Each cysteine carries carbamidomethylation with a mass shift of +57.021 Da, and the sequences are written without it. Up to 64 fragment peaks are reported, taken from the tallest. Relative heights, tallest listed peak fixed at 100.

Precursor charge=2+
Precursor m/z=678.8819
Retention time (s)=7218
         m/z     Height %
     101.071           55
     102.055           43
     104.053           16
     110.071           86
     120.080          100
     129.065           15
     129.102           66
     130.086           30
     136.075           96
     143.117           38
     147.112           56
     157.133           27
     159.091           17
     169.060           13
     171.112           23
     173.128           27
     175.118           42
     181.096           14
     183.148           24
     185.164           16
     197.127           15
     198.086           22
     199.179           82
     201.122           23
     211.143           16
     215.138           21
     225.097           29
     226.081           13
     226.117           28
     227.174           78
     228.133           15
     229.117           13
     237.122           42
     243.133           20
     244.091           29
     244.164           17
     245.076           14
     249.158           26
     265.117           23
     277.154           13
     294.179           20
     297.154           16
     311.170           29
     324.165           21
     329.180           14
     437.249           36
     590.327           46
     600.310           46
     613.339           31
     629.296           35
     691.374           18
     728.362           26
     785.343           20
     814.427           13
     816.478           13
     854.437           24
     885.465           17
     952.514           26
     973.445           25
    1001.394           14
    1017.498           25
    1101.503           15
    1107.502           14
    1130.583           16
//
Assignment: LLLYYTPQAFK
Probability correct: 99%
Other contenders: none close
Elemental formula: C68H101N13O16
Mass error: +0.2 ppm
Bonds covered: 7 of 10
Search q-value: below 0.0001
Source protein: Neurobeachin-like protein 2 (NBEAL2, A0A671WLL9)
Taxon: Sparus aurata
Order taken from the database: P7-A9
Assigned peaks:
ion	m/z
y1	147.112
y2	294.179
y5	590.327
y6	691.374
y7	854.437
y8	1017.498
y9	1130.583
b2	227.174
y1-H2O	129.102
y1-NH3	130.086
y2-NH3	277.154
a2	199.179
internal PQA	297.154
immonium Q	101.071
immonium F	120.080
immonium Y	136.075

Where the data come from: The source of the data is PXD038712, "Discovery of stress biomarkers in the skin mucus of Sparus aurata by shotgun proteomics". Sample from Sparus aurata. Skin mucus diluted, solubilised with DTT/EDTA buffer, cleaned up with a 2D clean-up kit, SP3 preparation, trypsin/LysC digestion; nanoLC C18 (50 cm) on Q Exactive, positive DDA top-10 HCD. The sample was digested using trypsin. Run on Q Exactive.